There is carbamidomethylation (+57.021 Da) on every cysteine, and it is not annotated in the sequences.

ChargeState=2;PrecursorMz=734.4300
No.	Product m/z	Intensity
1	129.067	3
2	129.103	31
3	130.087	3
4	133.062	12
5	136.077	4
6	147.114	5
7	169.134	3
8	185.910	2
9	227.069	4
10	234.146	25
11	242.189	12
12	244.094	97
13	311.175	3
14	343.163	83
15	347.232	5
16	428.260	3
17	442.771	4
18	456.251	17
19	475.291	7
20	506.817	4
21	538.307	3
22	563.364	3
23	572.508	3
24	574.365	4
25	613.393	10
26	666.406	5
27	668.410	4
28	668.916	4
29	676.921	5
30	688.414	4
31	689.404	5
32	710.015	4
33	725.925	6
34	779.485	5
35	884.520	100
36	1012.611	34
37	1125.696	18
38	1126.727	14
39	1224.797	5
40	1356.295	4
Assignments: y1 +K (147.114), y2 +S (234.146), y3 +L (347.232), y5 +GA (475.291), y6 +V (574.365), y7 +N (688.414), y9 +PV (884.520), y9²⁺ (442.771), y10 +K (1012.611), y10²⁺ (506.817), y11 +I (1125.696), y11²⁺ (563.364), y12 +V (1224.797), y13²⁺ +Q (676.921), b2 +DQ (244.094), b3 +V (343.163), b4 +I (456.251), y1-H2O (129.103), y1-NH3 (130.087), y13-NH3²⁺ (668.410), b2-NH3 (227.069), parent-NH3²⁺ (725.925), internal-GA (129.067), internal-IK (242.189), internal-PVN (311.175), y13-NH3²⁺ 13C (668.916)
Ranking:
* DQVIKPVNVGALSK: 99%
PTMs: none
Formula: C65H114N18O20
Calculated monoisotopic mass: 1466.8457 Da
Error: -0.2 ppm
Intensity explained: 86%
Organism: Homo sapiens

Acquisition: Organism: Homo sapiens. The fragmentation method was HCD.